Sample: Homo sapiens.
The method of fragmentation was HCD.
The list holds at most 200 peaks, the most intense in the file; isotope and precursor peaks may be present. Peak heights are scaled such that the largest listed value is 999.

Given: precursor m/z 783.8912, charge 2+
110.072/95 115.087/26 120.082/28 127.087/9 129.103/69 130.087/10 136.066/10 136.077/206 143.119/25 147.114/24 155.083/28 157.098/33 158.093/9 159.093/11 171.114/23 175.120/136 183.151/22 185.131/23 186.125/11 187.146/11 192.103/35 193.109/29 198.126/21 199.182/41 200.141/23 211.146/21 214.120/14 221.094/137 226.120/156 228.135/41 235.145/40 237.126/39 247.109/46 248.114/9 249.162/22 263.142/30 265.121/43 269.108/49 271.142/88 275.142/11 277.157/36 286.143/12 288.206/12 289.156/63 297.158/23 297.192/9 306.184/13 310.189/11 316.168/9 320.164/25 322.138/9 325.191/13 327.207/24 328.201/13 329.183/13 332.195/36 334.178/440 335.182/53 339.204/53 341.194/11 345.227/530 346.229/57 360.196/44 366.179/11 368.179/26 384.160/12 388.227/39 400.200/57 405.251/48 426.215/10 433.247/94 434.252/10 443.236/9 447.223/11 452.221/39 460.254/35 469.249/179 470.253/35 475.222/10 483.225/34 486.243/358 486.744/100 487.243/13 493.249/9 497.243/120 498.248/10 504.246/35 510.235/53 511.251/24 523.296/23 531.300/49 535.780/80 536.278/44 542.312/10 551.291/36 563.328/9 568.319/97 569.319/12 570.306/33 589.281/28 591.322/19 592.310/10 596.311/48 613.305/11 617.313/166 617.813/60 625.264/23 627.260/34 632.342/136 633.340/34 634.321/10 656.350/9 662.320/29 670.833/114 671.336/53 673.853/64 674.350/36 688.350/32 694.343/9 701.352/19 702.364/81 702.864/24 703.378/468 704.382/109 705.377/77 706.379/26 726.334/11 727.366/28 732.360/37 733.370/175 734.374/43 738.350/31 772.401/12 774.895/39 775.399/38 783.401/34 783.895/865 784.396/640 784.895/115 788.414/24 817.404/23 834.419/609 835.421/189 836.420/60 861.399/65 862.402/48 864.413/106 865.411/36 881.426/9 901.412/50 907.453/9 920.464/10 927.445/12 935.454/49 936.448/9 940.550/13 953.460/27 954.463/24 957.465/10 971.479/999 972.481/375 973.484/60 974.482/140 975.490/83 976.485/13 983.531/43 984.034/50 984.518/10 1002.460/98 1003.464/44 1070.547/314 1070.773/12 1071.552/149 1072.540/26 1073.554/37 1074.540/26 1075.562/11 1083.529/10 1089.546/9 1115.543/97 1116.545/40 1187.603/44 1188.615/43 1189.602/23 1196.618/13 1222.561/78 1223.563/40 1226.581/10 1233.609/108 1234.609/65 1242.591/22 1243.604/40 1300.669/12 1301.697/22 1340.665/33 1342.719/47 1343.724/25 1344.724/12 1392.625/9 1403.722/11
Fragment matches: 175.120 (y1 +R) | 288.206 (y2 +L) | 345.227 (y3 +G) | 460.254 (y4 +D) | 632.342 (y6 +TA) | 703.378 (y7 +A) | 834.419 (y8 +M) | 971.479 (y9 +H) | 486.243 (y9²⁺) | 1070.547 (y10 +V) | 535.780 (y10²⁺) | 1233.609 (y11 +Y) | 617.313 (y11²⁺) | 673.853 (y12²⁺ +L) | 1403.722 (y13 +G) | 702.364 (y13²⁺) | 221.094 (b2 +YG) | 334.178 (b3 +L) | 497.243 (b4 +Y) | 596.311 (b5 +V) | 733.370 (b6 +H) | 864.413 (b7 +M) | 935.454 (b8 +A) | 1222.561 (b11 +TAD) | 158.093 (y1-NH3) | 328.201 (y3-NH3) | 953.460 (y9-H2O) | 316.168 (b3-H2O) | 306.184 (a3) | 469.249 (a4) | 568.319 (a5) | 705.377 (a6) | 836.420 (a7) | 907.453 (a8) | 774.895 (precursor-H2O²⁺) | 783.895 (precursor²⁺) | 143.119 (GL-CO internal) | 171.114 (GL internal) | 235.145 (YV-CO internal) | 249.162 (LY-CO internal) | 263.142 (YV internal) | 269.108 (HM internal) | 277.157 (LY internal) | 286.143 (DGL internal) | 368.179 (VHM internal) | 400.200 (YVH internal) | 433.247 (GLYV internal) | 110.072 (immonium H) | 136.077 (immonium Y) | 335.182 (b3 iso1) | 346.229 (y3 iso1) | 434.252 (GLYV internal iso1) | 470.253 (a4 iso1) | 486.744 (y9²⁺ iso1) | 487.243 (y9²⁺ iso2) | 498.248 (b4 iso1) | 536.278 (y10²⁺ iso1) | 569.319 (a5 iso1) | 617.813 (y11²⁺ iso1) | 633.340 (y6 iso1) | 674.350 (y12²⁺ iso1) | 702.864 (y13²⁺ iso1) | 704.382 (y7 iso1) | 706.379 (a6 iso1) | 734.374 (b6 iso1) | 775.399 (precursor-H2O²⁺ iso1) | 784.396 (precursor²⁺ iso1) | 784.895 (precursor²⁺ iso2) | 835.421 (y8 iso1) | 865.411 (b7 iso1) | 954.463 (y9-H2O iso1) | 972.481 (y9 iso1) | 973.484 (y9 iso2) | 1071.552 (y10 iso1) | 1223.563 (b11 iso1) | 1234.609 (y11 iso1)
Assignment: YGLYVHMATADGLR (highly likely)
Modifications: none
Elemental formula: C70H107N19O20S
Calculated mass: 1565.7660 Da
Bond coverage: 12 of 13
Organism: Homo sapiens
Precursor neutral mass: 1565.768 Da